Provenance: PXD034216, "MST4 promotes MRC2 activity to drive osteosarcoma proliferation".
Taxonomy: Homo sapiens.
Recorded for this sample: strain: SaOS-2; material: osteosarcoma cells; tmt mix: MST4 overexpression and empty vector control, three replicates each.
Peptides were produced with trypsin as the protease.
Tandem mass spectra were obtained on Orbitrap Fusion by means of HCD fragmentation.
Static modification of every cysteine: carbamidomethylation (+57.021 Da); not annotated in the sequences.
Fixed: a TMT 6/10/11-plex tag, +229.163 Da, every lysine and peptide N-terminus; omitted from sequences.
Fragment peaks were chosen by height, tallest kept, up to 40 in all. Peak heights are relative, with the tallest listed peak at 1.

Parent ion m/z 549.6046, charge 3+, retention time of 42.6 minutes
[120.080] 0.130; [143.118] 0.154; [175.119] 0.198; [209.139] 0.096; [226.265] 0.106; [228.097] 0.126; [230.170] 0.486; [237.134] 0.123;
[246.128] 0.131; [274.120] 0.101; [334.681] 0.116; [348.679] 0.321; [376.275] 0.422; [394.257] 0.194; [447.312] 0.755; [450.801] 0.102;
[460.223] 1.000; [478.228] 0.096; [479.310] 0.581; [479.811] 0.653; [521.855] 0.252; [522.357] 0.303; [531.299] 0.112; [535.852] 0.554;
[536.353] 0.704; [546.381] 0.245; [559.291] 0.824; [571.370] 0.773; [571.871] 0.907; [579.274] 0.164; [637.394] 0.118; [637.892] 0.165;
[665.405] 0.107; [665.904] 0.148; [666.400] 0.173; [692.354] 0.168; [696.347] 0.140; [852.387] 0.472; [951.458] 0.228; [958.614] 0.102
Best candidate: DDVHVCIMCLR
Est. probability: 0.99
Other possibilities: none close
Mods: only the fixed ones
Mass error: -1.3 ppm
Matched intensity: 34%
Bond coverage: 7 of 10
Order not fixed by the main ion series: D1-D2, M8-L10
Peak annotations: 460.223 b2; 559.291 b3; 230.170 intact tag; 852.387 y6; 348.679 b4²⁺; 951.458 y7; 175.119 y1; 692.354 y5; 579.274 y4; 696.347 b4; 531.299 a3; 478.228 b6²⁺